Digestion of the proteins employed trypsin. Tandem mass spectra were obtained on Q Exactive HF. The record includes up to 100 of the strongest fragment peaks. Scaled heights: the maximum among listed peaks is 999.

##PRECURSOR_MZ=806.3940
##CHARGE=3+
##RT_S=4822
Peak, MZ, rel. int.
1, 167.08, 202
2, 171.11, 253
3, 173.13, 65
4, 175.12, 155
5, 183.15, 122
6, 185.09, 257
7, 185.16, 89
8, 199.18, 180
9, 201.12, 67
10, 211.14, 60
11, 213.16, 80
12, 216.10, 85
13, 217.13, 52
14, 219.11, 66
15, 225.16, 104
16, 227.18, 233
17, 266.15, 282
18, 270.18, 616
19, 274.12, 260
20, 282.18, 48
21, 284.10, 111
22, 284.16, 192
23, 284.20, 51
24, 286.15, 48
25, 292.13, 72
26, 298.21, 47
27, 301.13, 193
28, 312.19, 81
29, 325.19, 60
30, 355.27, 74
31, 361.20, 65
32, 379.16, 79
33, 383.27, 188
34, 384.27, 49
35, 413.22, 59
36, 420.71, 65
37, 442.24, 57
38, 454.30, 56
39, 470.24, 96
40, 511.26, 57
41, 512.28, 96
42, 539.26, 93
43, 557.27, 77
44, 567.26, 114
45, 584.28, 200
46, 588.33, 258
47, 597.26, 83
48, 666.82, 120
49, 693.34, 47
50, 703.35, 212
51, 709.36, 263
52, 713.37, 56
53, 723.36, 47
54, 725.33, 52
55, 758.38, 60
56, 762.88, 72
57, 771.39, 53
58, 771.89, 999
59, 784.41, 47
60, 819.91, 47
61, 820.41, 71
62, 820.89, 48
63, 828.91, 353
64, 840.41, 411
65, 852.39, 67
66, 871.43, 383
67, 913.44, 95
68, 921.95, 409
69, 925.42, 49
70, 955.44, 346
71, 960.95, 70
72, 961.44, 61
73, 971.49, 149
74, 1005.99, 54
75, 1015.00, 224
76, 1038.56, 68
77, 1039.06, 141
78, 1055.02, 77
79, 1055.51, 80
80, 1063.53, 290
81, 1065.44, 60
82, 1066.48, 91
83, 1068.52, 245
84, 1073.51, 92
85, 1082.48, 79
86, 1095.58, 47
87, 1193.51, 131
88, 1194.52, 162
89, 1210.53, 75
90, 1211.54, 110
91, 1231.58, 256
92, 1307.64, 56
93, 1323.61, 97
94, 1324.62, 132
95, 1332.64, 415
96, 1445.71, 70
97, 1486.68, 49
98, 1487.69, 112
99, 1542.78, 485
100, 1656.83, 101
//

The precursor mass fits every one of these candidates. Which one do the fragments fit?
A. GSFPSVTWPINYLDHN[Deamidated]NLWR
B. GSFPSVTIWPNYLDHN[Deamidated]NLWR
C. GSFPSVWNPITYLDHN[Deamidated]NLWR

C; GSFPSVWNPITYLDHN[Deamidated]NLWR.

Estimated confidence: very high
Labelled peaks: 175.12 -> y1, 361.20 -> y2, 588.33 -> y4, 703.35 -> y5, 840.41 -> y6, 420.71 -> y6++, 955.44 -> y7, 1068.52 -> y8, 1231.58 -> y9, 1332.64 -> y10, 666.82 -> y10++, 1445.71 -> y11, 723.36 -> y11++, 1542.78 -> y12, 771.89 -> y12++, 1656.83 -> y13, 828.91 -> y13++, 921.95 -> y14++, 971.49 -> y15++, 1015.00 -> y16++, 1063.53 -> y17++, 709.36 -> y17+++, 758.38 -> y18+++, 292.13 -> b3, 286.15 -> y4-NH3++, 762.88 -> y12-H2O++, 819.91 -> y13-H2O++, 913.44 -> y14-NH3++, 1005.99 -> y16-H2O++, 1055.02 -> y17-NH3++, 274.12 -> b3-H2O, 557.27 -> b6-H2O, 167.08 -> PS-H2O internal, 183.15 -> PI-CO internal, 185.09 -> PS internal, 211.14 -> PI internal, 266.15 -> PSV-H2O internal, 284.16 -> PSV internal, 301.13 -> WN internal, 312.19 -> PIT internal, 325.19 -> NPI internal, 470.24 -> PSVW internal, 584.28 -> PSVWN internal, 820.41 -> y13-H2O++ isotope